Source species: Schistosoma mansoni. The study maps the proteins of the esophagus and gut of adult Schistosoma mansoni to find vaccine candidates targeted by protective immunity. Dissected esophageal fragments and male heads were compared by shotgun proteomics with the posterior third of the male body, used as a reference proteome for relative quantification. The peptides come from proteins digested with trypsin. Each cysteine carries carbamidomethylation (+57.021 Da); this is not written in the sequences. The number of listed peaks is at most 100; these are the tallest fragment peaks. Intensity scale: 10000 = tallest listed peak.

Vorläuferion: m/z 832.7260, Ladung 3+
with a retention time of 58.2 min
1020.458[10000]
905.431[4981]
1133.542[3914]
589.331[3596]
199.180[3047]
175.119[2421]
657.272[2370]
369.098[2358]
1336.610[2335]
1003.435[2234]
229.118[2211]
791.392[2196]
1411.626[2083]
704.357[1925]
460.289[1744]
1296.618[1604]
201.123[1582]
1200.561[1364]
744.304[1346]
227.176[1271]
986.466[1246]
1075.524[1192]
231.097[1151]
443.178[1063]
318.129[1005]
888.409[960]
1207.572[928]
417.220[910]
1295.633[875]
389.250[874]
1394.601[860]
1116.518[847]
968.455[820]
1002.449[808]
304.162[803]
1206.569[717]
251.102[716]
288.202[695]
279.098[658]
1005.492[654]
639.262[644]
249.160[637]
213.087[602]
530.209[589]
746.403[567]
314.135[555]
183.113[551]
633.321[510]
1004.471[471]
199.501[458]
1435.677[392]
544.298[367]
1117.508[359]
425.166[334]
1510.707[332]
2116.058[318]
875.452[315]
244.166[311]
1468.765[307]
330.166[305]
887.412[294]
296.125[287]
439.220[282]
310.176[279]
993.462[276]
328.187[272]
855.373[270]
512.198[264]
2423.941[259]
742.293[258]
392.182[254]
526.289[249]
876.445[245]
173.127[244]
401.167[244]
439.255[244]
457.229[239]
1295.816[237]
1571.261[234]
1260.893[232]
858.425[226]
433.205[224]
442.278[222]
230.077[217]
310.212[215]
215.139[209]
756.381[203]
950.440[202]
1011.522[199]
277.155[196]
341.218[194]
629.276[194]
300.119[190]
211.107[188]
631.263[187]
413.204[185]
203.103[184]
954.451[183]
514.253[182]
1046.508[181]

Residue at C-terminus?
Arginine, R.

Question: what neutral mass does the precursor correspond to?
Neutral mass = 3 × (m/z − 1.00728) = 2495.156 Da.

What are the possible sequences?
LITESPDTEVDYLDNSDEATLR (confidence 0.99)

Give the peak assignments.
175.119: y1
288.202: y2
389.250: y3
460.289: y4
589.331: y5
704.357: y6
791.392: y7
905.431: y8
1020.458: y9
1133.542: y10
1296.618: y11
1411.626: y12
1510.707: y13
227.176: b2
544.298: b5
756.381: b7
986.466: b9
1200.561: b11
442.278: y4-18
887.412: y8-18
888.409: y8-17
1002.449: y9-18
1003.435: y9-17
1116.518: y10-17
1394.601: y12-17
310.212: b3-18
439.255: b4-18
526.289: b5-18
968.455: b9-18
199.180: a2
201.123: internal EV-28
203.103: internal TE-28
211.107: internal EV-18
213.087: internal PD
215.139: internal IT
229.118: internal EV
230.077: internal DN
231.097: internal TE
249.160: internal YL-28
251.102: internal DY-28
277.155: internal YL
279.098: internal DY
296.125: internal ESP-18
300.119: internal SPD
314.135: internal ESP
318.129: internal TES
330.166: internal TEV
392.182: internal DYL
401.167: internal SPDT
443.178: internal PDTE
657.272: internal PDTEVD

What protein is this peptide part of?
Putative guanine-nucleotide-exchange-factor (A0A5K4E9U7), residues 165 to 186 (not unique: other genes encoding it, 2).

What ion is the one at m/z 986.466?
At m/z 986.466 the ion is b9, which denotes the first 9 residues (LITESPDTE), charge 1+.